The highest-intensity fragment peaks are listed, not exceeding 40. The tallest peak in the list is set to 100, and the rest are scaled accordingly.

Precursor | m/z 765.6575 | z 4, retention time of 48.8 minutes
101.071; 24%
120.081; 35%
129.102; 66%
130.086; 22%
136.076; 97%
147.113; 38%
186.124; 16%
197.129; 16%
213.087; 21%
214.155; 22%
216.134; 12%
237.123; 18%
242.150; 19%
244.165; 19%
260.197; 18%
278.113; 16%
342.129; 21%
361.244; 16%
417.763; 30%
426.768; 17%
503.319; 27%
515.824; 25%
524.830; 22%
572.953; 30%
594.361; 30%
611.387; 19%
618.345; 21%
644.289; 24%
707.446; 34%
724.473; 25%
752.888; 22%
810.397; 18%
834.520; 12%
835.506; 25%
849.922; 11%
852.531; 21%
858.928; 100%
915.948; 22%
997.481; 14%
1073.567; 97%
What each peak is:
- a1, 101.071
- y1-18, 129.102
- y1-17, 130.086
- immonium Y, 136.076
- y1, 147.113
- internal PD, 213.087
- a2, 214.155
- internal SK, 216.134
- b2, 242.150
- y2, 260.197
- internal YN, 278.113
- internal PDE, 342.129
- y3, 361.244
- b7-18(2+), 417.763
- b7(2+), 426.768
- y5, 503.319
- b9-18(2+), 524.830
- y16(3+), 572.953
- b5-17, 594.361
- b5, 611.387
- y6, 618.345
- internal PDESSK, 644.289
- b6-17, 707.446
- b6, 724.473
- y14(2+), 752.888
- y15(2+), 810.397
- b7-18, 834.520
- b7-17, 835.506
- y16-18(2+), 849.922
- b7, 852.531
- y16(2+), 858.928
- y17(2+), 915.948
- y18(2+), 997.481
- y10, 1073.567
Leading candidate: QLIK(+57.02)AIQLTYNPDESSKPNMIDAATLK
Match probability: 0.70
Neutral mass: 3058.601 Da

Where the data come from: The study covers Homo sapiens and Mycobacterium tuberculosis H37Rv. Digestion of the proteins employed trypsin. Measured on Q Exactive HF-X.